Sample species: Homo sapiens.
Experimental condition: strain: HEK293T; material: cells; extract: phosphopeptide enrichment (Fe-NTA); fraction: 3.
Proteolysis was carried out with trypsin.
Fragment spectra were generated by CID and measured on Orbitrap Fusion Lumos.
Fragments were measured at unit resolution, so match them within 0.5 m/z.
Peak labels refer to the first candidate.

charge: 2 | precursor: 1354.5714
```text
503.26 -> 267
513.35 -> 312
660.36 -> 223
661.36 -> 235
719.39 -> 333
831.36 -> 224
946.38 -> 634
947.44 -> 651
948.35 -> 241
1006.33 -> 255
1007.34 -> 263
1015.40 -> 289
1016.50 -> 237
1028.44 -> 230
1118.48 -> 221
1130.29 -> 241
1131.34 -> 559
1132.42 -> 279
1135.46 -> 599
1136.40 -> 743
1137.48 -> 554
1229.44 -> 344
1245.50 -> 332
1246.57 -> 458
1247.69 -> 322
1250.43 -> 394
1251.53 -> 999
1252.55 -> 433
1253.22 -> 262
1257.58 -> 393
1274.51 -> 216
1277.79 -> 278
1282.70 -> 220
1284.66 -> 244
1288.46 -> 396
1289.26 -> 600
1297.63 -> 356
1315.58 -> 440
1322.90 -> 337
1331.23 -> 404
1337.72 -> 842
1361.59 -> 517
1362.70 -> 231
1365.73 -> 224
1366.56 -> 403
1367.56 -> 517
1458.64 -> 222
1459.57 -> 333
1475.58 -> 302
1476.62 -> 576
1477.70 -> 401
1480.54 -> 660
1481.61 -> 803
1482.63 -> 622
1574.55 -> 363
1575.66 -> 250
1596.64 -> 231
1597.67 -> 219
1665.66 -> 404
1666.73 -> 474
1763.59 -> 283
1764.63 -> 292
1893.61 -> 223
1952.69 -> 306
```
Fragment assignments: [(503.26, "y4"), (513.35, "b3"), (660.36, "b4"), (719.39, "y6"), (831.36, "b6"), (946.38, "b7"), (947.44, "y17-H3PO4^2+"), (1006.33, "y9"), (1015.40, "b8-H3PO4"), (1016.50, "b8-H3PO4 13C"), (1118.48, "y10-NH3"), (1130.29, "b9-H3PO4"), (1135.46, "y10"), (1245.50, "b10-H3PO4"), (1250.43, "y11"), (1365.73, "y12"), (1458.64, "b11"), (1475.58, "b12-H3PO4"), (1480.54, "y13"), (1893.61, "y17-H3PO4")]
Likeliest peptide: [+229.1629]-PSVFGNDS[+79.9663]DDDDETSVSESLQR
Reliability: 99%
Modifications: a TMT 6/10/11-plex tag on the N-terminus and phosphorylation on S8
Chemical formula: C104[13C]4H168N28[15N]O50P
Theoretical neutral mass: 2707.1337 Da
Precursor error: -2.0 ppm
Intensity explained: 28%
Bonds covered: 11 of 21
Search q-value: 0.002
Source protein: Nuclear speckle splicing regulatory protein 1 (NSRP1, Q9H0G5)
Protein positions: 26-47
Neutral mass: 2707.128 Da